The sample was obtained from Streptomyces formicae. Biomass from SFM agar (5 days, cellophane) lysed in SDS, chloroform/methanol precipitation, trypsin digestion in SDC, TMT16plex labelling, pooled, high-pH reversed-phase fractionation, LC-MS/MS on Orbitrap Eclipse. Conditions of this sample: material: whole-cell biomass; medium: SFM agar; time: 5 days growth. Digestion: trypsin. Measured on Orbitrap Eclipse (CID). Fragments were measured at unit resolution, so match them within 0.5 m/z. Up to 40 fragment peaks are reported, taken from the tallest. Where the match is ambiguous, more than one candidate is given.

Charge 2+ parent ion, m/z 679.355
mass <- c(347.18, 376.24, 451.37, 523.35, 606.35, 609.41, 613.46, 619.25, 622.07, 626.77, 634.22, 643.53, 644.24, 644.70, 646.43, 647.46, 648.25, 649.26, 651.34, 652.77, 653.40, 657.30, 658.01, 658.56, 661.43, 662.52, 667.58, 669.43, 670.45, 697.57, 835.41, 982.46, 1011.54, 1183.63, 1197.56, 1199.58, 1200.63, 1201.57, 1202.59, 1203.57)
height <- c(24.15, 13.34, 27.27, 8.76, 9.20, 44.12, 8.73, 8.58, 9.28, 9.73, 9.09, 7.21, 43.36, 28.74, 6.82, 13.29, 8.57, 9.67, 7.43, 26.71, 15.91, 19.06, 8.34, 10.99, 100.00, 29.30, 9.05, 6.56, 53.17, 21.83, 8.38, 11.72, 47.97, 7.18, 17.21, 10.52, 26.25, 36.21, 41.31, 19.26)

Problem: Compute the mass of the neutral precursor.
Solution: In daltons, 1356.695, from (m/z − 1.00728) × 2.

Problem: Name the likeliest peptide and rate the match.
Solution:
1) (tmtpro)-AFTQSGDTAR (confident, 99%)

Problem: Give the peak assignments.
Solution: y3 +TAR = 347.18, y8 = 835.41, y9 +F = 982.46, b1 +(tmtpro)-A = 376.24, b2 +F = 523.35, b7 = 1011.54, b9 +TA = 1183.63, y6 or b3-H2O = 606.35, prec-H2O^2 = 670.45